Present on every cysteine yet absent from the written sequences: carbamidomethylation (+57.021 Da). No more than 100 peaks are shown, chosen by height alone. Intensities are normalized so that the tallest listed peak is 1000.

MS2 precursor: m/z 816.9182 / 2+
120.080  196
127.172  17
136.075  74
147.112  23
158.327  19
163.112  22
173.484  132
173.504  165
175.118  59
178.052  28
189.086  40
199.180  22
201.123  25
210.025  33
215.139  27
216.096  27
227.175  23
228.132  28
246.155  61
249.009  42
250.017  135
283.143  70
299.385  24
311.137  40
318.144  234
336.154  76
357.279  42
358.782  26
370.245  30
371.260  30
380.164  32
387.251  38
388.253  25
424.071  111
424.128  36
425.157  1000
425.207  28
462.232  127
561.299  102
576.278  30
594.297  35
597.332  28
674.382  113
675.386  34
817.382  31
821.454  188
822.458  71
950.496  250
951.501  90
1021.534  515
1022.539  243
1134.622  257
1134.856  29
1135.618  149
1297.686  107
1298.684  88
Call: TSFYLAEFLVSEAR
Certainty: secure
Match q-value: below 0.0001; Organism: Mus musculus
Fragment matches:
120.080 → immonium F
136.075 → immonium Y
175.118 → y1
189.086 → b2
246.155 → y2
283.143 → FY-CO internal
311.137 → FY internal
318.144 → b3-H2O
336.154 → b3
462.232 → y4
561.299 → y5
594.297 → b5-H2O
674.382 → y6
675.386 → y6+i
821.454 → y7
822.458 → y7+i
950.496 → y8
951.501 → y8+i
1021.534 → y9
1022.539 → y9+i
1134.622 → y10
1135.618 → y10+i
1297.686 → y11
1298.684 → y11+i

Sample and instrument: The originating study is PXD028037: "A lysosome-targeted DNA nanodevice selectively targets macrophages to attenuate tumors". The biological material was derived from Mus musculus. The peptides result from digestion with trypsin. The measurements used Orbitrap Fusion Lumos as the mass spectrometer and HCD for fragmentation.